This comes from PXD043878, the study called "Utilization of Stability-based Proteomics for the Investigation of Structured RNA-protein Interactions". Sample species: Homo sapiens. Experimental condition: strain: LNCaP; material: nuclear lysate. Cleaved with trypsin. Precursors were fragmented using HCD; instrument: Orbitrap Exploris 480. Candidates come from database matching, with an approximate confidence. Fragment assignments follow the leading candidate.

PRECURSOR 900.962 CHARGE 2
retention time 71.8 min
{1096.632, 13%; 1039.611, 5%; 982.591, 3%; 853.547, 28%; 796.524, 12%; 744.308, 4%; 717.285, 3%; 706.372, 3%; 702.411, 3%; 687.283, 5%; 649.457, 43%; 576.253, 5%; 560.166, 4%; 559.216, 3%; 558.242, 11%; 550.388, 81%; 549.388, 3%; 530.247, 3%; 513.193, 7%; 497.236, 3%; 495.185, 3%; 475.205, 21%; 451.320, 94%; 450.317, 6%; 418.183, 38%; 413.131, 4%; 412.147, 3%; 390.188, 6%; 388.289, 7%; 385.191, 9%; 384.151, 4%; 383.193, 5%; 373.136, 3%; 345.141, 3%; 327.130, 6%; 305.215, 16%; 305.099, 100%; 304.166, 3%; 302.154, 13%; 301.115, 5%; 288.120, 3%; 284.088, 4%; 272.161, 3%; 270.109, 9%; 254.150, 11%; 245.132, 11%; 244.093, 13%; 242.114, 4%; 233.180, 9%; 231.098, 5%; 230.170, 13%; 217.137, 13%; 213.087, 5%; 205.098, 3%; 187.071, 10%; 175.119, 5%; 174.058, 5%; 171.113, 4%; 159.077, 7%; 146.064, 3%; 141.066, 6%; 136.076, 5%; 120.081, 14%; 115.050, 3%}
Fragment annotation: 115.050 (internal-GG), 120.081 (immonium F), 141.066 (internal-GT-H2O), 146.064 (a1), 159.077 (internal-GT), 171.113 (internal-LG), 174.058 (b1), 187.071 (internal-EG), 205.098 (internal-GF), 213.087 (internal-TE-H2O), 217.137 (internal-ML-CO), 231.098 (internal-TE), 244.093 (internal-EGG), 245.132 (internal-ML), 254.150 (internal-LGT-H2O), 270.109 (internal-GTE-H2O), 272.161 (internal-LGT), 288.120 (internal-GTE), 301.115 (internal-GGEG), 302.154 (internal-MLG), 304.166 (internal-GFV), 305.099 (b2), 305.215 (whole tag), 345.141 (internal-GTEG), 373.136 (internal-EGGE), 390.188 (a3), 418.183 (b3), 451.320 (y1), 475.205 (b4), 550.388 (y2), 558.242 (b5-H2O), 576.253 (b5), 649.457 (y3), 687.283 (b6-H2O), 744.308 (b7-H2O), 796.524 (y4), 853.547 (y5), 982.591 (y6), 1039.611 (y7), 1096.632 (y8)
Candidate: (ac)-MMLGTEGGEGFVVK(tmtpro)
Est. probability: 99%
Other contenders: none
Mods: acetylation on the N-terminus and a TMTpro tag on K14; Elemental formula: C73[13C]7H130N16[15N]2O24S2; Calculated monoisotopic mass: 1799.9122 Da; Explained intensity: 84%; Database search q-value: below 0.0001; Precursor neutral mass: 1799.909 Da; Stretches of unproven order: none